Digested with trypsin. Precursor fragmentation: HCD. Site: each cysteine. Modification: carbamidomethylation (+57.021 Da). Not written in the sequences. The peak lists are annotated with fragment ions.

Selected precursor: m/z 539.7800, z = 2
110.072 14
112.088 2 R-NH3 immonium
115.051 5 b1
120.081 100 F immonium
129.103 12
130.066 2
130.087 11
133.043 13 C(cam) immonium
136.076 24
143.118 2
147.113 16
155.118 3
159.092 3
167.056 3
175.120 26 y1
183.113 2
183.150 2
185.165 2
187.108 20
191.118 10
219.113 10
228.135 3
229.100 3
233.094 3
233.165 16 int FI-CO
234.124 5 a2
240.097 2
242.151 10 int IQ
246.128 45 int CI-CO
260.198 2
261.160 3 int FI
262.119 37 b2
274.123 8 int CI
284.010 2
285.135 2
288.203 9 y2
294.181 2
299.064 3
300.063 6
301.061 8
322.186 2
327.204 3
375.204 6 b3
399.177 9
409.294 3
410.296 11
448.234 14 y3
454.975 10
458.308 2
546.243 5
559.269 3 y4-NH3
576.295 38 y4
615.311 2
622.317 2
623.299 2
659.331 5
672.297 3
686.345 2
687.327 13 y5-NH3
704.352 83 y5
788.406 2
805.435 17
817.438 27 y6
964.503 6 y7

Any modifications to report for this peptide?
Reportable modification: yes; carbamylation on the N-terminus.

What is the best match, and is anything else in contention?
* [Carbamyl]-AFIQQCIR (confidence 99%)

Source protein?
Kinetochore protein NDC80 homolog (NDC80, O14777), residues 90 to 97.

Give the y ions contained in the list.
y1, y2, y3, y4, y5, y6 and y7.